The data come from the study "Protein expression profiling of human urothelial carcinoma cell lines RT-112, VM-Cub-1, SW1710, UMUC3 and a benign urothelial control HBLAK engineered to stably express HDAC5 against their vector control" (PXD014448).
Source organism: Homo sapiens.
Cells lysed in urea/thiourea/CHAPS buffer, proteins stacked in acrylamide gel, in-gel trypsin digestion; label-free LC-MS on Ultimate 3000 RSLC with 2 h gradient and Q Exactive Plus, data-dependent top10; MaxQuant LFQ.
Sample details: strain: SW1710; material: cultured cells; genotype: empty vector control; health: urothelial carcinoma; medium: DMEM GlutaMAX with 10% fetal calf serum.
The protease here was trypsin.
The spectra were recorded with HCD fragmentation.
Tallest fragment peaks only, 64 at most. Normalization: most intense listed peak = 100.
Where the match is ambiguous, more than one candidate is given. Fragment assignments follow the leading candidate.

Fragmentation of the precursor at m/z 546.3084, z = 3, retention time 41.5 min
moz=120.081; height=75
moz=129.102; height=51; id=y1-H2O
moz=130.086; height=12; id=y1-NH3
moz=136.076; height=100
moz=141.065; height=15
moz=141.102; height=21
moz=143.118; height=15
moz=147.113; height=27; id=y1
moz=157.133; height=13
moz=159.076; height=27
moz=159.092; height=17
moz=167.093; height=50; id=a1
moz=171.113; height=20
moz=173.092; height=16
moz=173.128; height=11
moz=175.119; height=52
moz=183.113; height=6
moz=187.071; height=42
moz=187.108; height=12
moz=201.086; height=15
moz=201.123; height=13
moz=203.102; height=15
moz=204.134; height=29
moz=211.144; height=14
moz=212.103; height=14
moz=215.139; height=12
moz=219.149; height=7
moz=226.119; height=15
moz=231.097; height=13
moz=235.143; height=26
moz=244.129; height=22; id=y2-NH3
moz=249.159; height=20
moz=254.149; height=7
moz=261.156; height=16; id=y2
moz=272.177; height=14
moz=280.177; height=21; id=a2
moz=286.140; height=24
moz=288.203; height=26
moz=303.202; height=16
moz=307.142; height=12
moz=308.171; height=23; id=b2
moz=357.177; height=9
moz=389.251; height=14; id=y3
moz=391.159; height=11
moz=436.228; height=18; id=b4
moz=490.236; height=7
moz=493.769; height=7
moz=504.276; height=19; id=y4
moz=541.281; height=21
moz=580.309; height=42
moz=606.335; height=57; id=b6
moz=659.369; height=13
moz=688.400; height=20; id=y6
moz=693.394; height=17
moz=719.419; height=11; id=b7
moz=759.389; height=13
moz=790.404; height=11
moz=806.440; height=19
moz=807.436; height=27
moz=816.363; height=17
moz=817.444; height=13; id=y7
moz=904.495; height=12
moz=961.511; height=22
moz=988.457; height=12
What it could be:
1) [Carbamidomethyl]-HLAGLGLTEAIDKNK [low]
2) H[Carbamidomethyl]LAGLGLTEAIDKNK [very low]